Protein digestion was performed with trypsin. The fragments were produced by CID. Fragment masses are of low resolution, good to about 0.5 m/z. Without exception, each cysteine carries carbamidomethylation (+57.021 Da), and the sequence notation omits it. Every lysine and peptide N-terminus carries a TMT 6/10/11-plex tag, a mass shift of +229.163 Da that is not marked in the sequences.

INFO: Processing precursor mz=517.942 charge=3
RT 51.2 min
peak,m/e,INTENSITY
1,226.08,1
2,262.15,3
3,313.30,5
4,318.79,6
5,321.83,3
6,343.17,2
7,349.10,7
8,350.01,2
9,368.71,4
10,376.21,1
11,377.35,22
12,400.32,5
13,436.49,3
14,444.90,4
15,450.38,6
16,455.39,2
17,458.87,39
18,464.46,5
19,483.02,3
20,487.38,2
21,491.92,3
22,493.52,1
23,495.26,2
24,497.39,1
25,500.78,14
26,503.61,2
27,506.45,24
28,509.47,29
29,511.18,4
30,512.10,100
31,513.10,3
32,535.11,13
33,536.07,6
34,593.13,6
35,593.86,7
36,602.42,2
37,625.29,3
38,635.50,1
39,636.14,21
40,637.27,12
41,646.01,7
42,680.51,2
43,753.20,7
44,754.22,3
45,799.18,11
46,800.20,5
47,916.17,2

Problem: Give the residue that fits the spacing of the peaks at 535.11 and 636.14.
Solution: They sit 101.03 apart, and that matches threonine (T) (residue mass 101.05).

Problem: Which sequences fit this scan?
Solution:
- LPANQYTWSSR, probability 0.99

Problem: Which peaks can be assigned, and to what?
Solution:
precursor-18^3: 512.10
b(6)^2: 458.87
b(7)^2: 509.47
b(5)^2: 377.35
y(5): 636.14
y(4): 535.11
y(6): 799.18
y(3): 349.10
b(5): 753.20
b(8)-18^2: 593.13
y(4) M+1: 536.07
y(6) M+1: 800.20
b(3): 511.18
b(5) M+1: 754.22
y(2): 262.15
b(4): 625.29
b(8)^2: 602.42
y(3) M+1: 350.01

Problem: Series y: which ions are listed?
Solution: y2, y3, y4, y5 and y6.